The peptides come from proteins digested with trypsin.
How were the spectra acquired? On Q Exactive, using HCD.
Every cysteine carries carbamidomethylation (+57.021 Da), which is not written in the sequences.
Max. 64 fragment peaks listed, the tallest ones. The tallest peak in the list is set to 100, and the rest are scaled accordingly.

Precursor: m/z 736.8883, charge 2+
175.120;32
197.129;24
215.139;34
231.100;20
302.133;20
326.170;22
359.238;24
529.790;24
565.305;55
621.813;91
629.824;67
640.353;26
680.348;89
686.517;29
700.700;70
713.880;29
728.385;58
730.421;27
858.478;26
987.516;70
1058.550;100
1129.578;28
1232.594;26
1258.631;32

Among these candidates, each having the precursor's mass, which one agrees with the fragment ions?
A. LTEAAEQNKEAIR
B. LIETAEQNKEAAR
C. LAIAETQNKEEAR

A, namely LTEAAEQNKEAIR.

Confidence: confident
Matched peaks:
1058.550 → y9
680.348 → y12++
987.516 → y8
629.824 → y11++
728.385 → precursor-NH3++
565.305 → y10++
215.139 → b2
1258.631 → y11
175.120 → y1
1129.578 → y10
730.421 → y6
858.478 → y7
359.238 → y3
197.129 → b2-H2O
529.790 → y9++
326.170 → b3-H2O
302.133 → TEA internal
231.100 → TE internal